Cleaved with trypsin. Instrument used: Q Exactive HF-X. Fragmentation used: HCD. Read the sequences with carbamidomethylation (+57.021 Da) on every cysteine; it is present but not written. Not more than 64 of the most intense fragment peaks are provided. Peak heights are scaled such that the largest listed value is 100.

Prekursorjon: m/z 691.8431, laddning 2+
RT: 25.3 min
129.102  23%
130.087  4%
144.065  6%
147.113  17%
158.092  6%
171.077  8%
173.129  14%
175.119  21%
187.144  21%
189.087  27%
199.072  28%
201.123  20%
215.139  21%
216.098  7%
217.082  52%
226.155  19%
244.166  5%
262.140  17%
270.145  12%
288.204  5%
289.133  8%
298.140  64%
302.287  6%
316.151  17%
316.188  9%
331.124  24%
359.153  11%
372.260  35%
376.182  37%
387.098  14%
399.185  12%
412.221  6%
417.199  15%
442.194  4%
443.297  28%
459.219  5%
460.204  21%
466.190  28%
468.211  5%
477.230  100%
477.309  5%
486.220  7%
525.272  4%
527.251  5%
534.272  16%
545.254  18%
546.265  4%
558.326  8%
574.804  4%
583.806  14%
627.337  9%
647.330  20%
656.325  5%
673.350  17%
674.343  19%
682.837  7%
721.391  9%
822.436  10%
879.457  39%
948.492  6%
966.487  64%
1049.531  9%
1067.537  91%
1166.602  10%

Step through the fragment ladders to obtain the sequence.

The precursor at m/z 691.8431 with charge 2+ has a neutral mass of 1381.672 Da.

y series, read from the C-terminus, beginning at water plus a proton (19.018):
y1 147.113: +128.095 = K
y3 372.260: +225.147 = tentatively K + P, order unknown
y4 443.297: +71.037 = A
y5 558.326: +115.029 = D
y6 721.391: +163.065 = Y
y7 822.436: +101.045 = T
y8 879.457: +57.021 = G
y9 966.487: +87.030 = S
y10 1067.537: +101.050 = T
y11 1166.602: +99.065 = V
Remaining mass between the last y ion and MH+: 216.08 = tentatively D + T, or E + S, order unknown

b ions in order from the N-terminus, measured from a proton (1.007):
b2 217.082: +216.075 = tentatively D + T, or E + S, order unknown
b3 316.151: +99.069 = V
b4 417.199: +101.048 = T

Sequence with mass gaps: <gap 216.075>VTSGTYDA<gap 225.147>K.

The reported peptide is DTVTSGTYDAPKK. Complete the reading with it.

DT accounts for the 216.075 gap (calc. 216.075).
PK accounts for the 225.147 gap (calc. 225.148).
Calculated mass 1381.673 Da; observed 1381.672 Da.

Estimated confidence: near certain
Assignments:
y1-H2O: 129.102
y1-NH3: 130.087
y1: 147.113
int. TV-CO: 173.129
a2: 189.087
b2-H2O: 199.072
int. TV: 201.123
b2: 217.082
int. PK: 226.155
b3-H2O: 298.140
b3: 316.151
y3: 372.260
b4-H2O: 399.185
int. DAPK: 412.221
b4: 417.199
y4: 443.297
b5-H2O: 486.220
y10-H2O(2+): 525.272
y10(2+): 534.272
y5: 558.326
y11-H2O(2+): 574.804
y11(2+): 583.806
p-H2O(2+): 682.837
y6: 721.391
y7: 822.436
y8: 879.457
y9: 966.487
y10-H2O: 1049.531
y10: 1067.537
y11: 1166.602